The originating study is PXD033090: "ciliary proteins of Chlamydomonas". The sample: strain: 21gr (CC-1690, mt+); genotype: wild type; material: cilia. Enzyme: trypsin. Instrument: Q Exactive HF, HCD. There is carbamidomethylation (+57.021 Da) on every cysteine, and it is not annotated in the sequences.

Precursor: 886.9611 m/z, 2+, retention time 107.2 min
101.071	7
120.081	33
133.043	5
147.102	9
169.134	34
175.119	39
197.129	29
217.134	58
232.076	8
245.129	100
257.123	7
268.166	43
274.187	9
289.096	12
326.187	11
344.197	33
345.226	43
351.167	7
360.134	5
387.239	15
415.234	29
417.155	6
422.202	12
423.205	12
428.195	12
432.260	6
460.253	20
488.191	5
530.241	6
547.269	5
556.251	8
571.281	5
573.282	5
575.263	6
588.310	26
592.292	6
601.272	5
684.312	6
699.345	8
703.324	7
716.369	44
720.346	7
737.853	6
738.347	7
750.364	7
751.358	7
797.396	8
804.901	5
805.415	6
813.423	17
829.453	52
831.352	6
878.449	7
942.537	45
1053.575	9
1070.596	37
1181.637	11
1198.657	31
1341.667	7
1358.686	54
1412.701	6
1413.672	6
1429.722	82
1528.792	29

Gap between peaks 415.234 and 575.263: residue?
With a residue mass of 160.031, cysteine (C) with carbamidomethylation matches the gap of 160.029.

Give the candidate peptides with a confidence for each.
FPVACQQLLQQDAVR [secure]

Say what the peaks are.
175.12 [y1+ +R] | 274.19 [y2+ +V] | 345.23 [y3+ +A] | 460.25 [y4+ +D] | 588.31 [y5+ +Q] | 716.37 [y6+ +Q] | 829.45 [y7+ +L] | 942.54 [y8+ +L] | 1070.60 [y9+ +Q] | 1198.66 [y10+ +Q] | 1358.69 [y11+ +C] | 1429.72 [y12+ +A] | 1528.79 [y13+ +V] | 813.42 [y14++ +P] | 245.13 [b2+ +FP] | 344.20 [b3+ +V] | 415.23 [b4+ +A] | 575.26 [b5+ +C] | 703.32 [b6+ +Q] | 571.28 [y5-NH3+] | 699.35 [y6-NH3+] | 1053.58 [y9-NH3+] | 1181.64 [y10-NH3+] | 1341.67 [y11-NH3+] | 1412.70 [y12-NH3+] | 326.19 [b3-H2O+] | 217.13 [a2+] | 387.24 [a4+] | 547.27 [a5+] | 878.45 [p-NH3++] | 169.13 [PV-CO internal] | 197.13 [PV internal] | 232.08 [AC internal] | 257.12 [QQ internal] | 268.17 [PVA internal] | 289.10 [CQ internal] | 360.13 [ACQ internal] | 417.16 [CQQ internal] | 428.20 [PVAC internal] | 488.19 [ACQQ internal] | 530.24 [CQQL internal] | 556.25 [PVACQ internal] | 684.31 [PVACQQ internal] | 101.07 [immonium Q] | 120.08 [immonium F] | 133.04 [immonium C(cam)]

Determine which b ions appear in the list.
b2, b3, b4, b5 and b6.

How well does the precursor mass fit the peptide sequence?
Compared with the calculated m/z (886.9592), the error amounts to +2.1 ppm.

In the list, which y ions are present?
y1, y2, y3, y4, y5, y6, y7, y8, y9, y10, y11, y12, y13 and y14.